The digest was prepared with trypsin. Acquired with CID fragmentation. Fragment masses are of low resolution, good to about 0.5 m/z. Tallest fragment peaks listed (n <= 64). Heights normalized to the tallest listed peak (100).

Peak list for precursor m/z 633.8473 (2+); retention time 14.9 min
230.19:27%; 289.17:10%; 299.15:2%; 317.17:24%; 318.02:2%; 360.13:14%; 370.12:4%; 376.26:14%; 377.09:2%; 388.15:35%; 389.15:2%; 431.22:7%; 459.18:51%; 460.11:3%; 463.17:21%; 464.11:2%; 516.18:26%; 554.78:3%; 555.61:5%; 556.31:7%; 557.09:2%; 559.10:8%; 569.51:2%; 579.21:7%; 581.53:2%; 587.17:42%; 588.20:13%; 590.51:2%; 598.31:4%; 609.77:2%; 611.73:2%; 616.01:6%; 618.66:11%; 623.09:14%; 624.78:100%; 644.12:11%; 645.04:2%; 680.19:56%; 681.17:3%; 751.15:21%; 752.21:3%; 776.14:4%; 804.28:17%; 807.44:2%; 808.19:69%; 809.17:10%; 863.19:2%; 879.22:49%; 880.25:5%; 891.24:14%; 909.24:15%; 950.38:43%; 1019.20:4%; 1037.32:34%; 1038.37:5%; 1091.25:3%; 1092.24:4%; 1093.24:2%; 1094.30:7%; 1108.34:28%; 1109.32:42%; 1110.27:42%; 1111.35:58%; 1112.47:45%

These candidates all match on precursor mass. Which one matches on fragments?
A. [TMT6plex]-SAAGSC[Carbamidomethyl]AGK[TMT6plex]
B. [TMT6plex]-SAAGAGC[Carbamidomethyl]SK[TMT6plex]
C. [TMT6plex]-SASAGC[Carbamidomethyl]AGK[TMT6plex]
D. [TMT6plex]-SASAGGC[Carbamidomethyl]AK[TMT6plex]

Pick B, [TMT6plex]-SAAGAGC[Carbamidomethyl]SK[TMT6plex]. Matched b and y ion counts: 10 for A, 16 for B, 6 for C and 6 for D.

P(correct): 99%
Annotated peaks: y2 463.17, y3 623.09, y4 680.19, y5 751.15, y6 808.19, y7 879.22, y8 950.38, b1 317.17, b2 388.15, b3 459.18, b4 516.18, b5 587.17, b6 644.12, b7 804.28, b8 891.24, b2-H2O 370.12, a1 289.17, a2 360.13, y1 or y5++ 376.26, p-H2O++ 624.78, b2 M+1 389.15, b3 M+1 460.11, y2 M+1 464.11, b5 M+1 588.20, b6 M+1 645.04, y4 M+1 681.17, y5 M+1 752.21, y6 M+1 809.17, y7 M+1 880.25